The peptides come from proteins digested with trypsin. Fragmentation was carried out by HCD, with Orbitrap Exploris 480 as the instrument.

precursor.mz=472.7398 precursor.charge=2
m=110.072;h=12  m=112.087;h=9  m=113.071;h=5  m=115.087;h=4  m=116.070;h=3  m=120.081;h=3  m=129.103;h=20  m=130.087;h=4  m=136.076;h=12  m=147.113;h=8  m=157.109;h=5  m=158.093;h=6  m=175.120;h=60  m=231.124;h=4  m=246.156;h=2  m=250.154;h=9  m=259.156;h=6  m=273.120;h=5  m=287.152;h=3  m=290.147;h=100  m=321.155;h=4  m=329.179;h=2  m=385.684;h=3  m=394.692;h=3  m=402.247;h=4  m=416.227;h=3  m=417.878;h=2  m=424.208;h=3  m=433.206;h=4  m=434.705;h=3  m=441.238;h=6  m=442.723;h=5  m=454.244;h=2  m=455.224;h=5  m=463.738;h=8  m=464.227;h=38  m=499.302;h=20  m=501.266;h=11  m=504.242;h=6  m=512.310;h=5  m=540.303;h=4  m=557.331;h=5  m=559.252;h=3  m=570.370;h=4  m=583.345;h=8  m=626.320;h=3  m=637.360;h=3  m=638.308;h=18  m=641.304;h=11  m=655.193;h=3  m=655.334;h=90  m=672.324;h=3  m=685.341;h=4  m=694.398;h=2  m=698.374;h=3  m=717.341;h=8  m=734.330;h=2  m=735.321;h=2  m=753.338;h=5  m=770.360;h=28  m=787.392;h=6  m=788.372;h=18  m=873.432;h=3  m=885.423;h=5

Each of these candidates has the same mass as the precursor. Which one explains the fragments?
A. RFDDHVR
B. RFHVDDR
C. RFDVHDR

B, peptide RFHVDDR. Per candidate, the matched b and y ions number 7 for A, 12 for B and 9 for C.

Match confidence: confident
Explained peaks:
ion	m/z
y1	175.120
y2	290.147
y4	504.242
y5	641.304
y5^2	321.155
y6	788.372
y6^2	394.692
b3	441.238
b4	540.303
b5	655.334
b6	770.360
b6^2	385.684
y1-H2O	157.109
y1-NH3	158.093
y2-NH3	273.120
b2-NH3	287.152
b3-NH3	424.208
b5-NH3	638.308
b6-NH3	753.338
a4	512.310
precursor-H2O^2	463.738
precursor-NH3^2	464.227
H immonium	110.072
R-NH3 immonium	112.087
F immonium	120.081